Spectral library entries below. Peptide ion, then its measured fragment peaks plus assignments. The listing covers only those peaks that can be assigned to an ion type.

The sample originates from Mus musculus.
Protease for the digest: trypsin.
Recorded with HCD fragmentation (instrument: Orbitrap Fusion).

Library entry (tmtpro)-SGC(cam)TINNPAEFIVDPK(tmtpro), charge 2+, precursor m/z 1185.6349
305.216	0.07 "intact tag"
392.249	0.06 "b1"
451.322	0.11 "y1"
548.374	1.00 "y2"
609.302	0.06 "b3"
663.401	0.09 "y3"
710.349	0.09 "b4"
762.471	0.06 "y4"
795.441	0.07 "a5"
823.430	0.10 "b5"
937.477	0.14 "b6"
1051.519	0.20 "b7"
1319.756	0.05 "y9"
1348.653	0.05 "b10"
Match confidence: very strong, 99%

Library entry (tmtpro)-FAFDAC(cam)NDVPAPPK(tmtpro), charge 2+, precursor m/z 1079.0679
305.215	0.10 "intact tag"
424.288	0.06 "a1"
451.322	0.33 "y1"
452.285	0.16 "b1"
523.320	0.12 "b2"
548.375	0.22 "y2"
645.428	1.00 "y3"
670.392	0.12 "b3"
716.462	0.06 "y4"
785.419	0.24 "b4"
813.520	0.22 "y5"
856.455	0.10 "b5"
1016.484	0.07 "b6"
1245.556	0.16 "b8"
1246.561	0.24 "b8 13C"
1344.633	0.11 "b9"
Match confidence: very strong, 99%

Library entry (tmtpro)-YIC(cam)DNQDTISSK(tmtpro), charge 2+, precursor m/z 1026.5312
305.216	0.28 "intact tag"
440.284	0.35 "a1"
451.322	0.29 "y1"
468.279	1.00 "b1"
538.353	0.41 "y2"
581.364	0.52 "b2"
625.387	0.63 "y3"
738.468	0.22 "y4"
741.401	0.22 "b3"
839.519	0.25 "y5"
856.423	0.24 "b4"
857.425	0.25 "b4 13C"
954.549	0.17 "y6"
970.462	0.21 "b5"
1213.549	0.35 "b7"
1314.587	0.19 "b8"
Match confidence: very strong, 99%

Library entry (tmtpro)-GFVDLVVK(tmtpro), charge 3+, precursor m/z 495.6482
120.082	0.03 "Imm-F"
215.104	0.02 "int. VD"
305.217	0.04 "intact tag"
362.239	0.06 "b1"
451.324	0.45 "y1"
481.313	0.05 "a2"
509.309	0.22 "b2"
550.393	0.42 "y2"
562.357	0.03 "y7^2+"
580.382	0.02 "a3"
608.378	0.08 "b3"
649.462	0.05 "y3"
723.405	1.00 "b4"
808.495	0.04 "a5"
836.489	0.24 "b5"
935.559	0.02 "b6"
Match confidence: very strong, 99%

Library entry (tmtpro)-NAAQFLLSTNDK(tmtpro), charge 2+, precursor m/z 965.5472
305.216	0.86 "intact tag"
419.257	0.34 "b1"
451.323	1.00 "y1"
490.295	0.36 "b2"
561.333	0.51 "b3"
566.350	0.28 "y2"
689.392	0.88 "b4"
781.438	0.33 "y4"
836.460	0.62 "b5"
868.472	0.49 "y5"
949.546	0.66 "b6"
957.039	0.28 "p-NH3^2+"
981.565	0.37 "y6"
1062.630	0.51 "b7"
Match confidence: very strong, 99%

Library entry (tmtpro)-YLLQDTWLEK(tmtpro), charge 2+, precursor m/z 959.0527
136.076	0.27 "Imm-Y"
305.214	0.31 "intact tag"
440.284	0.33 "a1"
451.322	1.00 "y1"
468.281	0.85 "b1"
580.359	0.28 "y2"
581.363	0.62 "b2"
693.449	0.41 "y3"
937.540	0.41 "b5"
980.577	0.40 "y5"
Match confidence: very strong, 99%